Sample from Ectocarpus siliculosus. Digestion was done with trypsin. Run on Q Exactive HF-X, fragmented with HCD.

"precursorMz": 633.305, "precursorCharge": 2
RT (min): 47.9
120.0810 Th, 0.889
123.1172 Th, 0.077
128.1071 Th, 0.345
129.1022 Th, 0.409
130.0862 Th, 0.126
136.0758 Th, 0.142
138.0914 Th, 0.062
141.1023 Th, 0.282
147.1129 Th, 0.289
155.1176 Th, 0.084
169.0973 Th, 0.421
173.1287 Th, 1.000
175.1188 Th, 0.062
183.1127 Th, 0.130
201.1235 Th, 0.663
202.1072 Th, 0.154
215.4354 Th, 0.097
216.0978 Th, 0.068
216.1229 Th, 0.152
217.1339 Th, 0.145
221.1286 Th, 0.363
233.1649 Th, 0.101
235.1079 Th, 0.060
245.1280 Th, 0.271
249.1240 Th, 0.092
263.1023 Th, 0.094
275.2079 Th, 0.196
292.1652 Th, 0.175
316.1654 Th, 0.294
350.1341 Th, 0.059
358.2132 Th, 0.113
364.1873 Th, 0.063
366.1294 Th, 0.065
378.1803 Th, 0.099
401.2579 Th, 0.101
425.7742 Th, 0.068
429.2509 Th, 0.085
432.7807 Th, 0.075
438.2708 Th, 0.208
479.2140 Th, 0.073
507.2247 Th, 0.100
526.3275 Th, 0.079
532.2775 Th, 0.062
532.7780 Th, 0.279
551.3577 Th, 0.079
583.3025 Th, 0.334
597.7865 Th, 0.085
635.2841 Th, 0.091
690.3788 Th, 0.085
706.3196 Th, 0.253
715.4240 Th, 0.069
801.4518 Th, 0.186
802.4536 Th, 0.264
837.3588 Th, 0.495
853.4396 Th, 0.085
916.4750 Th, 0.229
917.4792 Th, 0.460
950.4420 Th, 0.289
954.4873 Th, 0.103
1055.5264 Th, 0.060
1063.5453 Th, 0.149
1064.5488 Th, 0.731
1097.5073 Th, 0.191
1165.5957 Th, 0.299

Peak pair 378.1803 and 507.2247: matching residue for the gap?
A gap of 129.0444 fits glutamate (E), residue mass 129.0426.

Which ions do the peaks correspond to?
- Imm-F, 120.0810
- y1-H2O+, 129.1022
- y1-NH3+, 130.0862
- a2+, 141.1023
- y1+, 147.1129
- b2+, 169.0973
- y2-NH3+, 201.1235
- b3+, 316.1654
- int. PFI, 358.2132
- y3+, 378.1803
- a4+, 401.2579
- b4+, 429.2509
- y4+, 507.2247
- y10++, 597.7865
- y5+, 635.2841
- y6+, 706.3196
- y7+, 837.3588
- y8+, 950.4420
- y9+, 1097.5073

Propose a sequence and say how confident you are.
APFIMAQEC[Carbamidomethyl]AK
Confidence: confident, 99%
Lower-ranked matches: none
Apparently also in the isolation window: VTFDSYLYKK, 2+, precursor 632.33. Ions: y2+ 275.2079, y3+ 438.2708, y4+ 551.3577, y6+ 801.4518, y7+ 916.4750, y8+ 1063.5453